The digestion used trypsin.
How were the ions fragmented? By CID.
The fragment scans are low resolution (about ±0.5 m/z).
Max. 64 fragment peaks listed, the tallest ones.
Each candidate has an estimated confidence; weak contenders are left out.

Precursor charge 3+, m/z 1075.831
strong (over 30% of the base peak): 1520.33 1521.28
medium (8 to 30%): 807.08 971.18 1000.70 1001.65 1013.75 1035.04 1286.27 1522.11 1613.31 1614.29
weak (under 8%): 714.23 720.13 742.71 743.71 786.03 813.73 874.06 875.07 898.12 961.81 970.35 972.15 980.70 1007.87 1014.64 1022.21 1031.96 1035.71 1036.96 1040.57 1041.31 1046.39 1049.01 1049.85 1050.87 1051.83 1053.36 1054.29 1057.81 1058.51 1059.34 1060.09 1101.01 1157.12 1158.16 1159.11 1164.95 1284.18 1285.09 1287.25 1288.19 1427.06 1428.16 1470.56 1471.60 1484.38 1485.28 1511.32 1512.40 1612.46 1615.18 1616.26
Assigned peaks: 807.08 [b15^2+]; 898.12 [b9]; 971.18 [y10-H2O]; 972.15 [y10-H2O M+1]; 1035.04 [b19^2+]; 1157.12 [y12]; 1158.16 [y12 M+1]; 1284.18 [b12]; 1285.09 [b12 M+1]; 1286.27 [y13]; 1287.25 [y13 M+1]; 1484.38 [b14]; 1520.33 [b29^2+]; 1612.46 [b15]; 1613.31 [y16]; 1614.29 [y16 M+1]
Ranked matches:
1) AVVEEAVEAKEEAEQPTEEPAAEEASSEVPA (prob. 75%)
Neutral mass: 3224.471 Da